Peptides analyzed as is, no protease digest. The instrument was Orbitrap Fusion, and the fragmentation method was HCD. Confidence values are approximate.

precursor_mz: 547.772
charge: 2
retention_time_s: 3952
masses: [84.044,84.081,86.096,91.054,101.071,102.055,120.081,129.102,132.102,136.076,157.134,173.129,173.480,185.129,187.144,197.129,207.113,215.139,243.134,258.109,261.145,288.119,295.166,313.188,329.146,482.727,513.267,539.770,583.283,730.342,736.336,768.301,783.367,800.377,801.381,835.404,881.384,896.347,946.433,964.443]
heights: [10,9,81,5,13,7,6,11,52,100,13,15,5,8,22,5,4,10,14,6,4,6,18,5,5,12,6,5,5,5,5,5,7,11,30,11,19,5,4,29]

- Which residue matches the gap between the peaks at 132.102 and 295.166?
  The gap is 163.064, which matches tyrosine (Y), residue mass 163.063.

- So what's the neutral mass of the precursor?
  Neutral mass = 2 × (m/z − 1.00728) = 1093.529 Da.

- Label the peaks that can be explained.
  132.102: y1
295.166: y2
185.129: b2
313.188: b3
513.267: b5
800.377: b8
157.134: a2
258.109: int(QE)
288.119: int(EAS)
329.146: int(QEA)
84.044: imm. E-18
86.096: imm. L/I
101.071: imm. Q
102.055: imm. E
136.076: imm. Y

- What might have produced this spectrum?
  ALQEASEAYL (secure)

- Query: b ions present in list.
  b2, b3, b5 and b8.

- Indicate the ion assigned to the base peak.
  The peak at m/z 136.076 is the ion imm. Y, which here means the immonium ion of tyrosine.